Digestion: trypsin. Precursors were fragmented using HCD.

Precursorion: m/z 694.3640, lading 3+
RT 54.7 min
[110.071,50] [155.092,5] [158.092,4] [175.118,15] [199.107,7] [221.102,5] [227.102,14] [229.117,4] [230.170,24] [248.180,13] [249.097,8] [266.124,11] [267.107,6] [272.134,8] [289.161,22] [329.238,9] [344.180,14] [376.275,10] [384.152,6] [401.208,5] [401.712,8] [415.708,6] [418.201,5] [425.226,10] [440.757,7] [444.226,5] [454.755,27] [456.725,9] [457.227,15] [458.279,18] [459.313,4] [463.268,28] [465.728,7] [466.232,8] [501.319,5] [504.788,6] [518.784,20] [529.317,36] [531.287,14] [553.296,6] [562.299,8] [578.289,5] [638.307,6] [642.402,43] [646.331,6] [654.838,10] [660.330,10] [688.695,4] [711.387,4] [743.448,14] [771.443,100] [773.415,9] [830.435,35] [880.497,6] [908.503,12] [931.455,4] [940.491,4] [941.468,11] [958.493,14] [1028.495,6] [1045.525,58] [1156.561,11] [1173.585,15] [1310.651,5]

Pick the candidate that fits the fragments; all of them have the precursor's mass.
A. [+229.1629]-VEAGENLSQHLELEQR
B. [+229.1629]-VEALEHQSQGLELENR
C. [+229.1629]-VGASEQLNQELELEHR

Which one? B, [+229.1629]-VEALEHQSQGLELENR. b and y ions that find a matching peak: 4 for A, 22 for B and 2 for C.

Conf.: 0.99
Fragment matches: 175.118 y1; 289.161 y2; 418.201 y3; 531.287 y4; 660.330 y5; 773.415 y6; 830.435 y7; 958.493 y8; 1045.525 y9; 1173.585 y10; 1310.651 y11; 329.238 b1; 458.279 b2; 529.317 b3; 642.402 b4; 771.443 b5; 908.503 b6; 454.755 b6(2+); 518.784 b7(2+); 562.299 b8(2+); 654.838 b10(2+); 711.387 b11(2+); 158.092 y1-NH3; 272.134 y2-NH3; 940.491 y8-H2O; 941.468 y8-NH3; 1028.495 y9-NH3; 1156.561 y10-NH3; 578.289 y10-H2O(2+); 553.296 b8-H2O(2+); 646.331 b10-NH3(2+); 501.319 a3; 743.448 a5; 688.695 p-NH3(3+); 249.097 internal-EH-H2O; 266.124 internal-HQ; 267.107 internal-EH; 110.071 imm H; 230.170 tag ion